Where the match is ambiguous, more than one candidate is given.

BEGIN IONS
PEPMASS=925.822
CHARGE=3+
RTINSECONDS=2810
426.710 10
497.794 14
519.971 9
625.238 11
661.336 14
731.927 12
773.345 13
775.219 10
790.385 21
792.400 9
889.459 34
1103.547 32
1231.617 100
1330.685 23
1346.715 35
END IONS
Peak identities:
661.336 y5
790.385 y6
889.459 y7
1103.547 y9
1231.617 y11
1330.685 y12
1346.715 b12
Top hit: DVLNILHNLQADVVGADVVEFNPQR
Probability: 90%
Formula: C122H195N35O39; Matched intensity: 74%; Bond coverage: 7 of 24; Species: Arabidopsis thaliana; Measured neutral mass: 2774.444 Da; Order not shown by the fragments: D1-D12, G15-A16, D17-V18, F21-R25

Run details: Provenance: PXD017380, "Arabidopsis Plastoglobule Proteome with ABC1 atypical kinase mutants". Organism of origin: Arabidopsis thaliana. Recorded for this sample: strain: Col-0; time: 2.5 weeks growth; medium: soil, 16 hour photoperiod. Proteins were digested with trypsin. Tandem mass spectra were obtained on Q Exactive.